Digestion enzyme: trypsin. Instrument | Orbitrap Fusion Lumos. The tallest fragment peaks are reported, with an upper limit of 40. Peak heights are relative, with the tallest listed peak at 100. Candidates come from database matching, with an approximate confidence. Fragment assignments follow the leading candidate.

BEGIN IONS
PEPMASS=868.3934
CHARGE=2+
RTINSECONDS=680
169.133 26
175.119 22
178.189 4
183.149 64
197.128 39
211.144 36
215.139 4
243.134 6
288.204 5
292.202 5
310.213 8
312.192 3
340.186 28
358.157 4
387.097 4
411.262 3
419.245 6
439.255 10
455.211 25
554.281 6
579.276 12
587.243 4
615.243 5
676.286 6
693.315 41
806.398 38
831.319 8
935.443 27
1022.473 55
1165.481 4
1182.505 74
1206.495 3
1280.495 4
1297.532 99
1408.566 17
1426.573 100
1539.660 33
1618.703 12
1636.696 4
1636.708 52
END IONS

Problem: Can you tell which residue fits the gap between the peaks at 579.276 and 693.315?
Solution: The spacing of 114.039 matches asparagine (N), whose residue mass is 114.043.

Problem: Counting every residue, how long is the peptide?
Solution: It contains 14 residues.

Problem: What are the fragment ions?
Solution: {"175.119": "y1 +R", "288.204": "y2 +I", "419.245": "y3 +M", "579.276": "y4 +C[Carbamidomethyl]", "693.315": "y5 +N", "806.398": "y6 +I", "935.443": "y7 +E", "1022.473": "y8 +S", "1182.505": "y9 +C[Carbamidomethyl]", "1297.532": "y10 +D", "1426.573": "y11 +E", "1539.660": "y12 +L", "1636.708": "y13 +P", "197.128": "b2 +VP", "310.213": "b3 +L", "439.255": "b4 +E", "554.281": "b5 +D", "676.286": "y5-NH3", "1165.481": "y9-NH3", "1280.495": "y10-NH3", "1408.566": "y11-H2O", "1618.703": "y13-H2O", "292.202": "b3-H2O", "169.133": "a2", "411.262": "a4", "183.149": "int. PL-CO", "211.144": "int. PL", "215.139": "int. LE-CO", "243.134": "int. LE", "340.186": "int. PLE", "455.211": "int. PLED", "615.243": "int. PLEDC[Carbamidomethyl]"}

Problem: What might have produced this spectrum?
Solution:
1. VPLEDC[Carbamidomethyl]SEINC[Carbamidomethyl]MIR (confidence 0.99)

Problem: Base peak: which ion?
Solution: That's y11 at m/z 1426.573, in other words the last 11 residues (EDCSEINCMIR), charge 1+.